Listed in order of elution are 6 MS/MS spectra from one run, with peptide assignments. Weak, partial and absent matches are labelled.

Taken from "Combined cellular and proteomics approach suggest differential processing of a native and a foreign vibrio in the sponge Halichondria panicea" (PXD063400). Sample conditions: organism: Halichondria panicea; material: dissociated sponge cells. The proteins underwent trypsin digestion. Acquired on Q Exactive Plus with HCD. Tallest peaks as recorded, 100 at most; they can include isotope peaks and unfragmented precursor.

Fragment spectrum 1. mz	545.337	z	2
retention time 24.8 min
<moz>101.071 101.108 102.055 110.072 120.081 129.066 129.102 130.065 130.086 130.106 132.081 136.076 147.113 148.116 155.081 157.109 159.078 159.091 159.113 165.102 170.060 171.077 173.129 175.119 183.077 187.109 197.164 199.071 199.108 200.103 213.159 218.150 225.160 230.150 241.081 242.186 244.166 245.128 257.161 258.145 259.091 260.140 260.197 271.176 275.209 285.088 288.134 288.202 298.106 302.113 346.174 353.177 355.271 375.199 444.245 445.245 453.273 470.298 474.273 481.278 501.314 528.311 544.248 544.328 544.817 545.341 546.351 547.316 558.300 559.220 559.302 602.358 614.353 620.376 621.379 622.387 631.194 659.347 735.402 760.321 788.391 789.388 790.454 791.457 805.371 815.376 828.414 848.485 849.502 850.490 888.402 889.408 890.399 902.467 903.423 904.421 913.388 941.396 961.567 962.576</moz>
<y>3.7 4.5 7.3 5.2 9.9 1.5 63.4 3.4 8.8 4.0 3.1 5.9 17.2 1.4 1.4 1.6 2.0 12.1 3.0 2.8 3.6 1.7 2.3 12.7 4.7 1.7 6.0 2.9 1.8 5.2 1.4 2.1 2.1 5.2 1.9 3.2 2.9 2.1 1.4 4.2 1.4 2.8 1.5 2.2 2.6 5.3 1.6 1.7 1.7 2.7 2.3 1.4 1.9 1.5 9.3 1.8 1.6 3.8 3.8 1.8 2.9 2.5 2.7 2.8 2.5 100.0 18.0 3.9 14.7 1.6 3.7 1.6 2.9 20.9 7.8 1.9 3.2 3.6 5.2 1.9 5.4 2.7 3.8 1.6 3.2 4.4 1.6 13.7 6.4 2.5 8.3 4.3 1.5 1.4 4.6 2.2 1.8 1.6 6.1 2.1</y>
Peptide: KIIDPFTKK
Certainty: probable, 95%
Peaks accounted for: 101.108 = a1; 120.081 = immonium F; 129.102 = y1-18; 130.086 = y1-17; 130.106 = y1-18 isotope; 147.113 = y1; 148.116 = y1 isotope; 225.160 = b2-17; 242.186 = b2; 275.209 = y2; 346.174 = int. PFT; 355.271 = b3; 453.273 = b4-17; 470.298 = b4; 474.273 = int. PFTK; 602.358 = y5-18; 620.376 = y5; 621.379 = y5 isotope; 622.387 = y5 2nd isotope; 735.402 = y6; 848.485 = y7; 961.567 = y8; 962.576 = y8 isotope

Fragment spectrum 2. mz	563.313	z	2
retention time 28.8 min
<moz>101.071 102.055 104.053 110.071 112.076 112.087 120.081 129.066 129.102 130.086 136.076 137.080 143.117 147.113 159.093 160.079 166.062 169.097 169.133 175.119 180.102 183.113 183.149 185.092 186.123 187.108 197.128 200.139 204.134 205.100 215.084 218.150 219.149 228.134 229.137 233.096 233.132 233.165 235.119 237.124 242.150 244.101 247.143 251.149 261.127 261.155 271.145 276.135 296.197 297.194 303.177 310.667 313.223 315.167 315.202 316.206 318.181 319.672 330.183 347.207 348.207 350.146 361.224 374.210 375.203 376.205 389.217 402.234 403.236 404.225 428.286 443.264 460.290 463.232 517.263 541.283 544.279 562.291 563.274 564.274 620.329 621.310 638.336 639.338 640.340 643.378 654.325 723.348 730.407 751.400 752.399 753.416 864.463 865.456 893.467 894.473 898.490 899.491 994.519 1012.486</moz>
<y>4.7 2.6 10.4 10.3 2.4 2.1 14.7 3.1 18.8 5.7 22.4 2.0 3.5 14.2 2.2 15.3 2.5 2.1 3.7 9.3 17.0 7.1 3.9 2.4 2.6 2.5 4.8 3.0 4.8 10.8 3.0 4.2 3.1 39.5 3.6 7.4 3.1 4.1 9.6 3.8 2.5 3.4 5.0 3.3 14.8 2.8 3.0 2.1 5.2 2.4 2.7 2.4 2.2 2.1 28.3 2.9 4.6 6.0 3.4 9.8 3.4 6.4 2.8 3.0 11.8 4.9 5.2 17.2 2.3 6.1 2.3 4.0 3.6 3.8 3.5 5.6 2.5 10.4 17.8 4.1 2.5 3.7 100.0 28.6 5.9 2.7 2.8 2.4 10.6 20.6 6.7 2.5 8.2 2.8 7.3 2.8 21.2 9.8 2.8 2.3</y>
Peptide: GAVFLPHTAGR
Certainty: probable, 95%
Peaks accounted for: 101.071 = a2; 110.071 = immonium H; 112.087 = immonium R-17; 120.081 = immonium F; 129.066 = b2; 175.119 = y1; 200.139 = a3; 228.134 = b3; 229.137 = b3 isotope; 271.145 = y5^2; 303.177 = y3; 310.667 = y6-18^2; 318.181 = int. AVF; 319.672 = y6^2; 347.207 = a4; 348.207 = a4 isotope; 375.203 = b4; 376.205 = b4 isotope; 404.225 = y4; 541.283 = y5; 620.329 = y6-18; 621.310 = y6-17; 638.336 = y6; 639.338 = y6 isotope; 640.340 = y6 2nd isotope; 898.490 = y8; 899.491 = y8 isotope

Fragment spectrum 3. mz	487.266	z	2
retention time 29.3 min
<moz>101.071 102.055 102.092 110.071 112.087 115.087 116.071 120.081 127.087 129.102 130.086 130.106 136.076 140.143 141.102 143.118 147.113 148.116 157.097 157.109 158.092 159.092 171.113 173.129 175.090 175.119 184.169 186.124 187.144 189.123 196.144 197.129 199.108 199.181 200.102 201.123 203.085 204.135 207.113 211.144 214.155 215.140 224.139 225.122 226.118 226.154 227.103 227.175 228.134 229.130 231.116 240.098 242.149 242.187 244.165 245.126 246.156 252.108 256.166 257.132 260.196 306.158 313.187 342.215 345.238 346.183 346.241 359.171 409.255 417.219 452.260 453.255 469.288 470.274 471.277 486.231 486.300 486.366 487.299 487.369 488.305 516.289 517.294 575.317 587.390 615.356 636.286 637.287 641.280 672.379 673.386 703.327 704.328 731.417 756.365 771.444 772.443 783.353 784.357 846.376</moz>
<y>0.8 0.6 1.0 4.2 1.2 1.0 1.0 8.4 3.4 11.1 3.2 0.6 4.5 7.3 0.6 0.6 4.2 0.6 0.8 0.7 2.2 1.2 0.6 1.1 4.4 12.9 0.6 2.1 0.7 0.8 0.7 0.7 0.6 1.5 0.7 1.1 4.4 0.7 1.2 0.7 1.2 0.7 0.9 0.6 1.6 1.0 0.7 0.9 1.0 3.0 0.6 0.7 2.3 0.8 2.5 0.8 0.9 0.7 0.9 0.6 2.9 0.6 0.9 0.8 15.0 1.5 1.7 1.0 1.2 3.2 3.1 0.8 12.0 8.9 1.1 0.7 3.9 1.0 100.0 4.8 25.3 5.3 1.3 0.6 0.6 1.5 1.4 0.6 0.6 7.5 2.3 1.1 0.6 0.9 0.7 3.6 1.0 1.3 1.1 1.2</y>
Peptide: AMVGVVAGGGR
Certainty: probable, 95%
Peaks accounted for: 112.087 = immonium R-17; 157.109 = y1-18; 158.092 = y1-17; 175.090 = a2; 175.119 = y1; 203.085 = b2; 228.134 = int. VAG; 256.166 = int. VGV; 346.183 = y4; 359.171 = b4; 417.219 = y5; 516.289 = y6; 517.294 = y6 isotope; 615.356 = y7; 672.379 = y8; 673.386 = y8 isotope; 771.444 = y9; 772.443 = y9 isotope

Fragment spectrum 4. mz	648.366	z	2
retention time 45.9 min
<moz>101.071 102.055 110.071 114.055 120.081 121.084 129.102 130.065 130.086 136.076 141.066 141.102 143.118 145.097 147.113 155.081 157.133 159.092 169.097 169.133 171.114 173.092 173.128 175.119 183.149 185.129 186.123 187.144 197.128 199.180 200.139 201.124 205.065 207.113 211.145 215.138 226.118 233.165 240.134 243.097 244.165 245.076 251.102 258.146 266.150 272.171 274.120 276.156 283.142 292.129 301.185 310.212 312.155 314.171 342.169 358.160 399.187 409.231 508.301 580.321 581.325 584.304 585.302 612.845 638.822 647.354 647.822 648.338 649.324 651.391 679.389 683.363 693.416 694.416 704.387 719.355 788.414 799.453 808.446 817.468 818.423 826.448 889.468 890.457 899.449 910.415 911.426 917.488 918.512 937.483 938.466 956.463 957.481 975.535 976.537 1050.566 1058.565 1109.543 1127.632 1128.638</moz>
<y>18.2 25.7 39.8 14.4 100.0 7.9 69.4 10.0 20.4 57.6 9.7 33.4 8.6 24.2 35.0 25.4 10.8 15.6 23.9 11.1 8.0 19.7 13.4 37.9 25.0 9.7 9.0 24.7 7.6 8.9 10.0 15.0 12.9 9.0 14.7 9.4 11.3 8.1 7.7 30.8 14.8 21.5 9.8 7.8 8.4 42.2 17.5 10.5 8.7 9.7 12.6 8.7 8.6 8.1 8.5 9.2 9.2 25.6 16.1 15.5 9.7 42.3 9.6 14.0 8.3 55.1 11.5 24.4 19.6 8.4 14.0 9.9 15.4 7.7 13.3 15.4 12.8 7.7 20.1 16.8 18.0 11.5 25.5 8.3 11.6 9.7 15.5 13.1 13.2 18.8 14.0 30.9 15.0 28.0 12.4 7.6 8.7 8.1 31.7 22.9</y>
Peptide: no confident match

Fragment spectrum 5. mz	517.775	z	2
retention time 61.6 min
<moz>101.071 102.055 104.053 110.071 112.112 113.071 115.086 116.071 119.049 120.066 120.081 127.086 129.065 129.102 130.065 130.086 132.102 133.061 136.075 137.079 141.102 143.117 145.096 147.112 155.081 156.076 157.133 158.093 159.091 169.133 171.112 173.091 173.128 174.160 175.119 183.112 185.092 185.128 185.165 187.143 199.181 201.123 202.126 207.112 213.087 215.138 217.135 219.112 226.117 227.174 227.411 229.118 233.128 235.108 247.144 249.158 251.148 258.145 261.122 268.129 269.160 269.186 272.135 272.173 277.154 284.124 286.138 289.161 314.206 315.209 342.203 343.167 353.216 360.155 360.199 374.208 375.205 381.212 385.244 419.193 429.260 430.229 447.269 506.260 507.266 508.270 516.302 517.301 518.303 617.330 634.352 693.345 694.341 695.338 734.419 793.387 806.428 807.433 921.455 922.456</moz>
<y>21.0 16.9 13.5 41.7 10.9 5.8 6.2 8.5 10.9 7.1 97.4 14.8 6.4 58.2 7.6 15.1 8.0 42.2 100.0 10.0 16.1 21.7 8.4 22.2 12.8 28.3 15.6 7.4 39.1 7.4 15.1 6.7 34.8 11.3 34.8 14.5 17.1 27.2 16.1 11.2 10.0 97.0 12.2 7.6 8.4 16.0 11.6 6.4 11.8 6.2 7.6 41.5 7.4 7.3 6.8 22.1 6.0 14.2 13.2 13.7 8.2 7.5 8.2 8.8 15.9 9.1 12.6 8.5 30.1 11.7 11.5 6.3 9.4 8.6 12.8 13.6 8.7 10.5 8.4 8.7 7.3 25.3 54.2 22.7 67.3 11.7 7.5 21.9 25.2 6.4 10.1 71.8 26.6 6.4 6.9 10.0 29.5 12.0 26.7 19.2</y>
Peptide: IDIWFANR
Certainty: confident, 99%
Peaks accounted for: 120.081 = immonium F; 158.093 = y1-17; 159.091 = immonium W; 175.119 = y1; 201.123 = a2; 202.126 = a2 isotope; 229.118 = b2; 272.135 = y2-17; 289.161 = y2; 314.206 = a3; 315.209 = a3 isotope; 342.203 = b3; 343.167 = y3-17; 360.199 = y3; 507.266 = y4; 508.270 = y4 isotope; 693.345 = y5; 806.428 = y6; 807.433 = y6 isotope; 921.455 = y7; 922.456 = y7 isotope

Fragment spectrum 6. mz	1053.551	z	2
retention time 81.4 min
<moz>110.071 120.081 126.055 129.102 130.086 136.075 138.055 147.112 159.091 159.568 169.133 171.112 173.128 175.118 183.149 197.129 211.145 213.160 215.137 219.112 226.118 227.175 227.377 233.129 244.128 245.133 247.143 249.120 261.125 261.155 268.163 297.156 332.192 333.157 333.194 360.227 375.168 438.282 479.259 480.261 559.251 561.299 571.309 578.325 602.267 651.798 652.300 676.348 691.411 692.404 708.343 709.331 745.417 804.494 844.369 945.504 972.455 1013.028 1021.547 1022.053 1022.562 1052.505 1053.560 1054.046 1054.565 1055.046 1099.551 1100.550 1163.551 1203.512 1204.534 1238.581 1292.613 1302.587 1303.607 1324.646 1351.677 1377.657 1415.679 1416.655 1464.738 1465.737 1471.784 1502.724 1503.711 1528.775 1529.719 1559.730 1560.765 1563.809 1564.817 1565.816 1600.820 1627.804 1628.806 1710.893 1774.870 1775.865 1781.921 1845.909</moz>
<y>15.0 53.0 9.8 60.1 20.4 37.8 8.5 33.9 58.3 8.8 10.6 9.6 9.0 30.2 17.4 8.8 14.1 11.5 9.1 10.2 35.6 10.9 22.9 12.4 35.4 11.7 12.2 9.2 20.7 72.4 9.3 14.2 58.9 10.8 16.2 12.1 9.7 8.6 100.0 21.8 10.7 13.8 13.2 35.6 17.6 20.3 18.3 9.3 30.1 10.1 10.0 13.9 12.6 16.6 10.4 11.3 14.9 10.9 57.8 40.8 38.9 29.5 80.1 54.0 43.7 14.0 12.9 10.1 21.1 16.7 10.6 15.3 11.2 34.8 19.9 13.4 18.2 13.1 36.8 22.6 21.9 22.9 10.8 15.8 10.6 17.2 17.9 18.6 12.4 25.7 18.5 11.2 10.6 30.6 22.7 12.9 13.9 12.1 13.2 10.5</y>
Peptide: M[Oxidation]LQEDELRDAVVLVFANK
Certainty: probable, 90%
Peaks accounted for: 120.081 = immonium F; 129.102 = y1-18; 130.086 = y1-17; 147.112 = y1; 197.129 = b2-64; 233.129 = a2; 244.128 = y2-17; 245.133 = y2-17 isotope; 261.125 = b2; 261.155 = y2; 332.192 = y3; 333.157 = int. FAN; 333.194 = y3 isotope; 360.227 = int. LVF; 479.259 = y4; 480.261 = y4 isotope; 561.299 = y5-17; 578.325 = y5; 691.411 = y6; 708.343 = b12^2; 1021.547 = precursor-64^2; 1022.053 = precursor-64^2 isotope; 1022.562 = precursor-64^2 2nd isotope; 1351.677 = b12-64; 1415.679 = b12; 1528.775 = b13; 1710.893 = b15-64